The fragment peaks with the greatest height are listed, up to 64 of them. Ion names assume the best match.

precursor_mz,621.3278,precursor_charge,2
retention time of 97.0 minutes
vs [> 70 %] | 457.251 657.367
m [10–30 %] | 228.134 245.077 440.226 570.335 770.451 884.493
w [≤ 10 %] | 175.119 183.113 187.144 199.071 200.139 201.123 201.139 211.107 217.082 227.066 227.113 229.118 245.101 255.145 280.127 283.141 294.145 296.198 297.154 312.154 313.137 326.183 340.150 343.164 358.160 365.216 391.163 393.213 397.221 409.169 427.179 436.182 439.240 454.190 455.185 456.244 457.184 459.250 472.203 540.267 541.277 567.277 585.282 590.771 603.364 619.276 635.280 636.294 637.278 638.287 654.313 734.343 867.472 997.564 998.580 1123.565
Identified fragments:
175.119: y1
457.251: y5
570.335: y6
657.367: y7
770.451: y8
884.493: y9
245.077: b2
358.160: b3
472.203: b4
585.282: b5
440.226: y5-NH3
867.472: y9-NH3
227.066: b2-H2O
340.150: b3-H2O
454.190: b4-H2O
567.277: b5-H2O
654.313: b6-H2O
217.082: a2
183.113: internal-IS-H2O
200.139: internal-LN-CO
201.123: internal-IS
228.134: internal-LN
229.118: internal-DL
283.141: internal-PGGA
456.244: internal-DLNI
Sequence: EDLNISIPGGAR [near certain, 99%]
Chemical formula: C52H88N16O19
Calculated mass: 1240.6412 Da
Precursor mass error: -0.1 ppm
Explained intensity: 80%
Bonds covered: 7 of 11
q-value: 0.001
Neutral mass: 1240.641 Da
Order not fixed by the main ion series: E1-D2, P8-A11

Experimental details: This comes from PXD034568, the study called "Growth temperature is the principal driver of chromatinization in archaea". The study asks what drives the large variation in nucleoid-associated protein (NAP) abundance across archaea, combining phylogenomics with quantitative proteomics. This deposit holds whole-cell extract proteomes of Methanomassiliicoccus luminyensis, used to measure relative NAP investment as a fraction of total protein. Anaerobic 10-day cultures pelleted; PreOmics iST kit lysis, sonication, Trypsin/LysC digestion; 100 µg loaded. Label-free DDA on Q Exactive with nano- or micro-flow C18 LC, positive mode, HCD top-12/top-10. Enzyme: trypsin. MS instrument: Q Exactive | fragmentation: HCD.